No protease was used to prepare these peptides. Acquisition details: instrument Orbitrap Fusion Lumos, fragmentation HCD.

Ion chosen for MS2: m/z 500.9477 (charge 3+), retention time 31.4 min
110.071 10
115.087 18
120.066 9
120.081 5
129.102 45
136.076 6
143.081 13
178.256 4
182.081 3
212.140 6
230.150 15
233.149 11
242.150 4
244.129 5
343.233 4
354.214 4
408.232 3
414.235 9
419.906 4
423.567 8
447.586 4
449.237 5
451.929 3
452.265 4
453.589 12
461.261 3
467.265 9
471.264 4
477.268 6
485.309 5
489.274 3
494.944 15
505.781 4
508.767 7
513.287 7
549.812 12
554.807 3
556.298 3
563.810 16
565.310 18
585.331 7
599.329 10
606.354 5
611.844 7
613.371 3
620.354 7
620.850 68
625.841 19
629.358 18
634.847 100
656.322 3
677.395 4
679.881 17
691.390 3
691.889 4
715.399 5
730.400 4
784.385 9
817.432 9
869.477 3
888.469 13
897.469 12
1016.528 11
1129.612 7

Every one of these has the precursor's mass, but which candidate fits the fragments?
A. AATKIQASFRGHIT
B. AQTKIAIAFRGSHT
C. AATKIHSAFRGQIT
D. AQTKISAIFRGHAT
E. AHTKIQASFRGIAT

Chosen: A (AATKIQASFRGHIT). Totals of matched b and y ions: 18 for A, 5 for B, 14 for C, 4 for D and 4 for E.

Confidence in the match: confident
Interpreted peaks: 634.85 = b12^2+, 620.85 = y11-NH3^2+, 625.84 = b12-H2O^2+, 629.36 = y11^2+, 565.31 = y10^2+, 115.09 = a2, 679.88 = y12^2+, 230.15 = int(TK), 494.94 = prec-H2O^3+, 143.08 = b2, 888.47 = y8, 453.59 = y12^3+, 233.15 = y2, 1016.53 = y9, 110.07 = immonium H, 817.43 = y7, 120.07 = y1, 620.35 = y11-H2O^2+, 1129.61 = y10, 508.77 = y9^2+, 477.27 = y13^3+, 212.14 = int(TK-H2O), 120.08 = immonium F, 485.31 = b5, 715.40 = y13^2+, 244.13 = b3, 343.23 = int(TKI), 419.91 = y11^3+, 691.89 = b13^2+ isotope, 354.21 = b4-H2O, 730.40 = y6, 242.15 = int(IQ), 613.37 = b6, 691.39 = b13^2+